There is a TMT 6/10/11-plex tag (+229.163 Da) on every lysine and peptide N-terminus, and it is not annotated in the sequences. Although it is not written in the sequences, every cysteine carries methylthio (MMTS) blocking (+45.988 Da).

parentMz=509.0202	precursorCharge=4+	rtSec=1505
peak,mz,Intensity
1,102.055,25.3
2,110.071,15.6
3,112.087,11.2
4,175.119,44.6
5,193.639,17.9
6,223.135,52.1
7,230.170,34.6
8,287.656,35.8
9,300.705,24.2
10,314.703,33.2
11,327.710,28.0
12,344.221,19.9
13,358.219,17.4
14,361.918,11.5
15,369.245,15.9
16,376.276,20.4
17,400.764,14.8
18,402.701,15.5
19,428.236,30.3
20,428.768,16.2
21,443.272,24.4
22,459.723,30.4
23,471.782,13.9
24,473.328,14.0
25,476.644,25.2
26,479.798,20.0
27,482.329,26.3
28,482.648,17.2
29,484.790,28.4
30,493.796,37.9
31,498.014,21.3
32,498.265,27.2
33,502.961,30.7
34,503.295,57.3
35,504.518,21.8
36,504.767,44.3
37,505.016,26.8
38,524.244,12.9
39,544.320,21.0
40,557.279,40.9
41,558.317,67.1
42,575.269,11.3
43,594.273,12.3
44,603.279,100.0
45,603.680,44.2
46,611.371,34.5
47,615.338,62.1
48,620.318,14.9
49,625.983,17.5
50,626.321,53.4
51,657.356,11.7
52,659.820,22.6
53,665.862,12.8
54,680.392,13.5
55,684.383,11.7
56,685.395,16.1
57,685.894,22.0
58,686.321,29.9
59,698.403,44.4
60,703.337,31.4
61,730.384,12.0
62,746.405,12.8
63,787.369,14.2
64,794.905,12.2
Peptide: RLQ(+0.98)SIGTENTEENRR (highly likely)
Chemical formula: C79[13C]4H142N27[15N]O31 | Calculated monoisotopic mass: 2032.0500 Da | Share of listed intensity explained: 61% | Backbone bonds with an ion: 12 of 14 | Order not fixed by the main ion series: L2-Q3, N13-R14
Fragment annotation:
* 175.119 = y1
* 223.135 = y3^2
* 287.656 = y4^2
* 402.701 = y6^2
* 459.723 = y7^2
* 524.244 = y8^2
* 603.279 = y10^2
* 659.820 = y11^2
* 193.639 = b1^2
* 314.703 = b3^2
* 358.219 = b4^2
* 443.272 = b6^2
* 493.796 = b7^2
* 558.317 = b8^2
* 615.338 = b9^2
* 665.862 = b10^2
* 730.384 = b11^2
* 794.905 = b12^2
* 620.318 = b14^3
* 428.236 = y3-NH3
* 557.279 = y4-NH3
* 686.321 = y5-NH3
* 787.369 = y6-NH3
* 594.273 = y10-H2O^2
* 482.329 = b2-NH3
* 611.371 = b3-NH3
* 698.403 = b4-NH3
* 484.790 = b7-H2O^2
* 504.518 = p-H2O^4
* 504.767 = p-NH3^4
* 102.055 = immonium E
* 112.087 = immonium R-NH3
* 230.170 = intact tag
* 505.016 = p-NH3^4 iso1

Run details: The sample material stems from Mus musculus. Protease for the digest: trypsin. Tandem mass spectra were obtained on Orbitrap Fusion Lumos.